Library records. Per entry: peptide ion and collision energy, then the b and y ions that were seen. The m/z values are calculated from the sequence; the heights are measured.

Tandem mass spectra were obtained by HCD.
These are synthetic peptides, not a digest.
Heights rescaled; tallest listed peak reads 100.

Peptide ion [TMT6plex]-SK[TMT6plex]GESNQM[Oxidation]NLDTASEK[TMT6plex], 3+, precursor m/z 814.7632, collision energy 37
317.2022 4 b1
337.7337 3 b2++
366.2444 3 b3++
376.2757 47 y1
430.7657 21 b4++
474.2817 10 b5++
505.3183 26 y2
531.3032 34 b6++
592.3503 76 y3
595.3325 100 b7++
663.3875 56 y4
668.8502 30 b8++
674.4601 4 b2
725.8716 44 b9++
731.4816 1 b3
764.4351 89 y5
782.4137 20 b10++
839.9272 28 b11++
860.5242 12 b4
879.4621 88 y6
890.4510 6 b12++
925.9695 3 b13++
947.5562 6 b5
992.5461 26 y7
1034.0068 2 b15++
1061.5991 20 b6
1106.5891 26 y8
1189.6577 26 b7
1253.6245 1 y9

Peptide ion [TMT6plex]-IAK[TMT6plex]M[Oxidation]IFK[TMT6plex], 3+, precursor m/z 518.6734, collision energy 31
343.2543 63 b1
376.2757 38 y1
386.2783 53 b3++
414.2914 27 b2
459.7960 36 b4++
516.3380 50 b5++
523.3442 78 y2
570.8644 28 y5++
589.8722 26 b6++
606.3829 100 y6++
636.4282 30 y3
783.4636 19 y4
1178.7372 8 b6

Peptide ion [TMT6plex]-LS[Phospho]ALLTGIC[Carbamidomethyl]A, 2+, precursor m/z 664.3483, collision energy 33
250.0856 100 y2
343.2543 3 b1
363.1697 2 y3
510.2526 3 b2
521.2388 3 y5
581.2897 4 b3
694.3738 26 b4
807.4579 22 b5
908.5056 2 b6
965.5270 20 b7
1078.6111 17 b8

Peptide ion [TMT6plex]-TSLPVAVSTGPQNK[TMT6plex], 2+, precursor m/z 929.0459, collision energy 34
331.2179 22 b1
376.2757 28 y1
418.2499 73 b2
490.3187 20 y2
531.3340 100 b3
618.3773 2 y3
628.3867 7 b4
663.8826 4 y11++
715.4300 22 y4
727.4551 22 b5
772.4515 26 y5
798.4922 26 b6
873.4991 15 y6
897.5607 18 b7
960.5312 31 y7
984.5927 6 b8
1059.5996 12 y8
1085.6404 3 b9
1130.6367 11 y9
1142.6619 3 b10
1229.7051 2 y10
1326.7579 23 y11
1439.8419 1 y12

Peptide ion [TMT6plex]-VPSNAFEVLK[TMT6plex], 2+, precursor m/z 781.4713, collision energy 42
329.2386 100 b1
376.2757 65 y1
426.2914 2 b2
489.3598 49 y2
513.3234 4 b3
588.4282 28 y3
627.3663 11 b4
698.4034 11 b5
717.4708 19 y4
845.4719 5 b6
864.5392 14 y5
935.5764 6 y6
974.5145 14 b7
1049.6193 4 y7
1073.5829 4 b8
1136.6512 5 y8
1186.6670 2 b9
1233.7041 21 y9

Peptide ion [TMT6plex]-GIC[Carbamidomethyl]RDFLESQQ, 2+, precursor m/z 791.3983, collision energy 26
147.0764 15 y1
275.1350 8 y2
362.1670 10 y3
400.2757 7 b2
416.2209 15 b5++
489.7551 5 b6++
491.2096 7 y4
546.2971 7 b7++
610.8184 64 b8++
654.3344 11 b9++
718.3637 100 b10++
751.3621 22 y6
831.4344 31 b5
1091.5869 6 b7
1220.6295 11 b8
1307.6615 5 b9

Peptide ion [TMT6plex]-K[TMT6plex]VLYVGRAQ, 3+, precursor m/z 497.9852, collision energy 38
147.0764 33 y1
218.1135 22 y2
294.2177 68 b1++
343.7519 65 b2++
374.2146 2 y3
400.2939 94 b3++
431.2361 19 y4
481.8256 100 b4++
530.3045 30 y5
531.3598 43 b5++
559.8705 43 b6++
587.4281 8 b1
637.9211 2 b7++
673.4396 2 b8++
686.4965 3 b2
693.3679 46 y6
799.5806 3 b3
806.4519 28 y7
905.5203 20 y8
962.6439 4 b4

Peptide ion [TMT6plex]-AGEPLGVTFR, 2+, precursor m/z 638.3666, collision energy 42
175.1190 62 y1
301.2073 25 b1
322.1874 15 y2
358.2288 21 b2
423.2350 9 y3
487.2714 100 b3
488.2665 12 y9++
522.3035 4 y4
579.3250 13 y5
584.3242 18 b4
692.4090 3 y6
697.4082 23 b5
754.4297 76 b6
789.4617 72 y7
853.4981 16 b7
918.5043 4 y8
954.5458 6 b8
975.5258 16 y9

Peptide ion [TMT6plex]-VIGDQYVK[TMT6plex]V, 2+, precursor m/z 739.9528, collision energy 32
329.2386 100 b1
442.3227 48 b2
475.3441 44 y2
499.3441 10 b3
574.4125 20 y3
575.8371 1 y8++
614.3711 79 b4
681.4133 77 b8++
737.4759 16 y4
742.4297 16 b5
865.5345 42 y5
905.4930 15 b6
980.5614 6 y6
1004.5614 17 b7
1037.5829 28 y7
1150.6670 38 y8

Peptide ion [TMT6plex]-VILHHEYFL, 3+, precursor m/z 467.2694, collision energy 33
132.1019 18 y1
279.1703 6 y2
329.2386 3 b1
346.7365 2 b4++
415.2659 30 b5++
442.3227 6 b2
479.7872 100 b6++
555.4067 14 b3
561.3189 49 b7++
634.8531 5 b8++
692.4656 31 b4